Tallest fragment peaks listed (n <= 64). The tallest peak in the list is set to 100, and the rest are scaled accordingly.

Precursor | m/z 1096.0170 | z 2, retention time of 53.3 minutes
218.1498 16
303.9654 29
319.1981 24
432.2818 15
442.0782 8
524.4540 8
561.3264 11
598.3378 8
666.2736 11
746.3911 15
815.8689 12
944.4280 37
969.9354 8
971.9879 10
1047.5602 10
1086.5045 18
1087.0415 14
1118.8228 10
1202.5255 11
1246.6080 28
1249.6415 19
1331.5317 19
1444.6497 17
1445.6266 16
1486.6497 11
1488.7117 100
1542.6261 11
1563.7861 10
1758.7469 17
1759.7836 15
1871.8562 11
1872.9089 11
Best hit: ELTERAEDEEEINAELTAK with an M+1 precursor
Certainty: weak, 40%
Next best: none of these - weak, 60%
Identified fragments:
218.1498 16 y2+
303.9654 29 n/a
319.1981 24 y3+
432.2818 15 y4+
442.0782 8 n/a
524.4540 8 n/a
561.3264 11 y5+
598.3378 8 n/a
666.2736 11 b11++
746.3911 15 y7+
815.8689 12 n/a
944.4280 37 b8+
969.9354 8 n/a
971.9879 10 n/a
1047.5602 10 n/a
1086.5045 18 p-H2O++
1087.0415 14 n/a
1118.8228 10 n/a
1202.5255 11 b10+
1246.6080 28 y11+
1249.6415 19 n/a
1331.5317 19 n/a
1444.6497 17 b12+
1445.6266 16 n/a
1486.6497 11 n/a
1488.7117 100 n/a
1542.6261 11 n/a
1563.7861 10 n/a
1758.7469 17 b15+
1759.7836 15 n/a
1871.8562 11 b16+
1872.9089 11 n/a

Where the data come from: The sample was prepared from Mus musculus. The protein sample was treated with trypsin for digestion. Instrument used: Q Exactive HF. Fragmentation used: HCD.